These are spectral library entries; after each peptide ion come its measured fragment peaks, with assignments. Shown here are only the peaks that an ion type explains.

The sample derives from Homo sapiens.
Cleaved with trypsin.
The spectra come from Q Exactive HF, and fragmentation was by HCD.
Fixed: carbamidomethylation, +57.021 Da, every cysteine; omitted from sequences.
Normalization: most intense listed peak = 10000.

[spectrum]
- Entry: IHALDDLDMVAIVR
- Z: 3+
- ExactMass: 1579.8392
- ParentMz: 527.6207
1. 104.0534 [3860] <imm(M)>
2. 110.0722 [801] <imm(H)>
3. 175.1194 [1765] <y1>
4. 251.1509 [3076] <b2>
5. 257.1599 [927] <y2-NH3>
6. 322.1876 [861] <b3>
7. 387.2714 [914] <y3>
8. 435.2715 [756] <b4>
9. 458.3079 [10000] <y4>
10. 557.3796 [5376] <y5>
11. 665.3246 [1676] <b6>
12. 803.4465 [792] <y7>
13. 893.4348 [3645] <b8>
Match confidence: high

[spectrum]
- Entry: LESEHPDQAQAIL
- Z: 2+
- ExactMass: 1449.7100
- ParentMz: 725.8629
1. 101.0716 [6030] <imm(Q)>
2. 110.0717 [3230] <imm(H)>
3. 157.1337 [7657] <internal-AI-CO>
4. 185.1286 [5244] <internal-AI>
5. 200.1032 [4400] <internal-QA>
6. 215.1395 [5445] <a2>
7. 243.1339 [5875] <b2>
8. 245.1860 [5151] <y2>
9. 354.1409 [1082] <internal-SEH>
10. 412.1823 [1836] <internal-PDQA>
11. 504.2251 [2471] <b9^2+>
12. 540.2404 [2607] <internal-PDQAQ>
13. 559.7427 [1828] <b10-NH3^2+>
14. 596.2670 [5957] <b5>
15. 603.7719 [1843] <b11^2+>
16. 611.2785 [1770] <internal-PDQAQA>
17. 808.3462 [2219] <b7>
18. 936.4032 [5259] <b8>
19. 1007.4451 [9977] <b9>
20. 1135.5052 [6065] <b10>
21. 1206.5398 [10000] <b11>
Match confidence: high

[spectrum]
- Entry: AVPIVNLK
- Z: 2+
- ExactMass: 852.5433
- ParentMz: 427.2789
1. 129.1025 [4157] <y1-H2O>
2. 130.0863 [1883] <y1-NH3>
3. 143.1180 [10000] <a2>
4. 147.1129 [3063] <y1>
5. 171.1132 [1582] <b2>
6. 260.1973 [1458] <y2>
7. 310.2124 [1039] <internal-VPI>
8. 327.2024 [1670] <internal-IVN>
9. 342.2261 [5911] <y6^2+>
10. 374.2398 [2254] <y3>
11. 424.2557 [2663] <internal-PIVN>
12. 473.3085 [7683] <y4>
13. 586.3921 [4582] <y5>
14. 683.4455 [3624] <y6>
Match confidence: high